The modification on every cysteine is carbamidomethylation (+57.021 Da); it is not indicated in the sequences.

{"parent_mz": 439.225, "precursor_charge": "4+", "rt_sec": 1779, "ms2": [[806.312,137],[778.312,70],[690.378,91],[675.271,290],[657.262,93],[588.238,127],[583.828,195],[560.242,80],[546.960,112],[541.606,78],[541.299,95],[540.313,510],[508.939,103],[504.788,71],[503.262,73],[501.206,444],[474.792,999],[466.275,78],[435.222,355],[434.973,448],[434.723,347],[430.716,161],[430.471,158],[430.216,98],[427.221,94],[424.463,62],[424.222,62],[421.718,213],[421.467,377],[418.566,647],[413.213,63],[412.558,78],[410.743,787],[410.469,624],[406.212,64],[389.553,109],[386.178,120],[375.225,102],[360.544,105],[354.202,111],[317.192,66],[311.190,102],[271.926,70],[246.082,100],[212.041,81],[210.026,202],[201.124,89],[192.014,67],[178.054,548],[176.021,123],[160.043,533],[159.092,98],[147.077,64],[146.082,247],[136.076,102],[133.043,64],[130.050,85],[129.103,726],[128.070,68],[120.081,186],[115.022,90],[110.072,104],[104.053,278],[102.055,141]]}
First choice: DNRDSSMKLSFRARA
Est. probability: 0.99
Modifications: none
Chemical formula: C71H120N26O24S
Matched intensity: 57%
Backbone bonds with an ion: 10 of 14
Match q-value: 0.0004
Protein: Chromogranin-A (CHGA, P10645)
Neutral mass: 1752.871 Da
Order not shown by the fragments: S10-R12, A13-A15
Peaks accounted for: [(317.192, "y3"), (354.202, "y6^2+"), (410.743, "y7^2+"), (474.792, "y8^2+"), (540.313, "y9^2+"), (360.544, "y9^3+"), (583.828, "y10^2+"), (389.553, "y10^3+"), (418.566, "y11^3+"), (508.939, "y13^3+"), (546.960, "y14^3+"), (410.469, "y14^4+"), (386.178, "b3"), (501.206, "b4"), (588.238, "b5"), (675.271, "b6"), (806.312, "b7"), (466.275, "y8-NH3^2+"), (657.262, "b6-H2O"), (560.242, "a5"), (778.312, "a7"), (434.723, "precursor-H2O^4+"), (434.973, "precursor-NH3^4+"), (201.124, "internal-LS"), (104.053, "immonium M"), (120.081, "immonium F"), (435.222, "precursor-NH3^4+ iso1")]

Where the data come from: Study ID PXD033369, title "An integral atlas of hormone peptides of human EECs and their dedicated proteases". Taxon: Homo sapiens. Conditions of this sample: genotype: wild type. Protease: none. MS used: Orbitrap Exploris 480.